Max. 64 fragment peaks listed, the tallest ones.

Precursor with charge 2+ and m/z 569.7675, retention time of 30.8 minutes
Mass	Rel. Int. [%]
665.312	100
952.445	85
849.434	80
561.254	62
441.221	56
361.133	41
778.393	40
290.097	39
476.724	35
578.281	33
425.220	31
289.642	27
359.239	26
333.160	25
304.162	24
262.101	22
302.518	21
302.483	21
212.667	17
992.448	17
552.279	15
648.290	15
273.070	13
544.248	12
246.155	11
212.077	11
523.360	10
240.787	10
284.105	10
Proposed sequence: WCALSHHER
Chance of being right: 0.99
PTMs: none; Molecular formula: C49H71N17O13S; Calculated mass: 1137.5138 Da; Bond coverage: 7 of 8; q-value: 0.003; Taxon: Homo sapiens; Measured neutral mass: 1137.520 Da
Assignments:
  304.16 y2
  441.22 y3
  578.28 y4
  289.64 y4++
  665.31 y5
  333.16 y5++
  778.39 y6
  849.43 y7
  425.22 y7++
  952.45 y8
  476.72 y8++
  290.10 b2
  361.13 b3
  561.25 b5
  648.29 y5-NH3
  262.10 a2

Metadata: Taxon: Homo sapiens. Cleaved with trypsin. Fragmented by HCD.